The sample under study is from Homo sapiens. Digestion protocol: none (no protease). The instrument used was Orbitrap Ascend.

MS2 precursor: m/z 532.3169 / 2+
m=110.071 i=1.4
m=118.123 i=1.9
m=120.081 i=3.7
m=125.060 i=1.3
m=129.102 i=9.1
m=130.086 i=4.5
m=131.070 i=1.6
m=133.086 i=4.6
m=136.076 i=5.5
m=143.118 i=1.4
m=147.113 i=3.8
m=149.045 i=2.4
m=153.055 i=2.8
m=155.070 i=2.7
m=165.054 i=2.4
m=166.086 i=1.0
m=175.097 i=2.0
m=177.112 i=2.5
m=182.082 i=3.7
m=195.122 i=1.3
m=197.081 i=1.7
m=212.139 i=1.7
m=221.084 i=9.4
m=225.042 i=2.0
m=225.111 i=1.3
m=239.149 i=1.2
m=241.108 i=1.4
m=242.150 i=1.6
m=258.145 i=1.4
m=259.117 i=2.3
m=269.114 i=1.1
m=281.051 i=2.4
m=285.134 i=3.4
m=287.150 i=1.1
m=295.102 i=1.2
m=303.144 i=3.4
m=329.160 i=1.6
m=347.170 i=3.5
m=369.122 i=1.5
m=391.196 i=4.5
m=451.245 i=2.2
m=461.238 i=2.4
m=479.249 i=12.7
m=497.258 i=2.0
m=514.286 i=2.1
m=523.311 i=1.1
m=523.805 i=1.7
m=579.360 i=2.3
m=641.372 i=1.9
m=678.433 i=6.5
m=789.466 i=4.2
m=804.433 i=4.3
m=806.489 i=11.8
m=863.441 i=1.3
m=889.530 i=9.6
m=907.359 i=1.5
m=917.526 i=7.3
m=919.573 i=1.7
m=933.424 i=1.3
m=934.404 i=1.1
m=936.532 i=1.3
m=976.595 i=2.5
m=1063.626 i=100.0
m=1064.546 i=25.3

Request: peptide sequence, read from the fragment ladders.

The precursor sits at m/z 532.3169 with charge 2+, so the neutral mass is 1062.619 Da.

y series, C-terminal residue first, counted from water plus a proton (19.018):
y1 147.113: +128.095 = K
y 579.360: +432.247 = an unread stretch
y 678.433: +99.073 = V
y 806.489: +128.056 = Q
y 919.573: +113.084 = L/I
y 976.595: +57.022 = G
The last y ion falls 87.03 short of MH+, which corresponds to S

b series, read from the N-terminus, beginning at a proton (1.007):
b 258.145: +257.138 = maybe E + K, or R + T; order not shown
b 641.372: +383.227 = an unread stretch
b 804.433: +163.061 = Y
b 917.526: +113.093 = L/I
From the final b ion to the full peptide (MH+, water subtracted): 128.09 = K

Joining the ladders at b 641.372 and y 579.360: 156.10 = R

SGIQVRYLK, calculated mass 1062.619 Da, is the peptide that was matched. Caveat: nothing in these steps tells L from I.

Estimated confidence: 0.99
Matched peaks: 129.10 = y1-H2O+, 130.09 = y1-NH3+, 136.08 = imm Y, 147.11 = y1+, 258.15 = b3+, 523.31 = prec-H2O++, 523.81 = prec-NH3++, 579.36 = y4+, 641.37 = b6+, 678.43 = y5+, 789.47 = y6-NH3+, 804.43 = b7+, 806.49 = y6+, 889.53 = a8+, 917.53 = b8+, 919.57 = y7+, 976.60 = y8+, 1063.63 = prec+